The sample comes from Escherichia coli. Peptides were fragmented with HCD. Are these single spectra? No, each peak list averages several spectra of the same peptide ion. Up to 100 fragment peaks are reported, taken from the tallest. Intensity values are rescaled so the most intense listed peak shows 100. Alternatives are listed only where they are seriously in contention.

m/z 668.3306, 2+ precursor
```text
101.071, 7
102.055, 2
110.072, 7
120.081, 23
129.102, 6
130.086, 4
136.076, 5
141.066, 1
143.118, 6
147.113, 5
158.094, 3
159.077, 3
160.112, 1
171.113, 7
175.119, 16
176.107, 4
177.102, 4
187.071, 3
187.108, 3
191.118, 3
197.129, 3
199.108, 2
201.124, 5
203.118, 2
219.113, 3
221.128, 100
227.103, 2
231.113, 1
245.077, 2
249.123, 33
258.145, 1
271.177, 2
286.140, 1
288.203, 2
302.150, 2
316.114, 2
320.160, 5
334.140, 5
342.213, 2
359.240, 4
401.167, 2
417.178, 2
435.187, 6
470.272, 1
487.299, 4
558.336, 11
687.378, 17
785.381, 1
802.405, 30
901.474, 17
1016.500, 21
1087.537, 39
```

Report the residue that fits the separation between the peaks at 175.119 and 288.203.
A residue mass of 113.084, that of leucine or isoleucine (L/I), matches the observed gap of 113.084.

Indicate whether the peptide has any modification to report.
No modification to report.

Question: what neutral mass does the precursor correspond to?
The value is 1334.647 Da, the product of (m/z − 1.00728) and 2.

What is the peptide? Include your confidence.
1. TFADVDEAQALR	0.99

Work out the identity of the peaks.
101.071 imm Q | 102.055 imm E | 120.081 imm F | 158.094 y1-NH3+ | 159.077 int. AD-CO | 175.119 y1+ | 187.071 int. AD | 191.118 int. FA-CO | 219.113 int. FA | 221.128 a2+ | 231.113 b2-H2O+ | 245.077 int. DE | 249.123 b2+ | 271.177 y2-NH3+ | 286.140 int. ADV | 288.203 y2+ | 302.150 b3-H2O+ | 316.114 int. DEA | 320.160 b3+ | 334.140 int. FAD | 342.213 y3-NH3+ | 359.240 y3+ | 401.167 int. ADVD | 417.178 b4-H2O+ | 435.187 b4+ | 470.272 y4-NH3+ | 487.299 y4+ | 558.336 y5+ | 687.378 y6+ | 785.381 y7-NH3+ | 802.405 y7+ | 901.474 y8+ | 1016.500 y9+ | 1087.537 y10+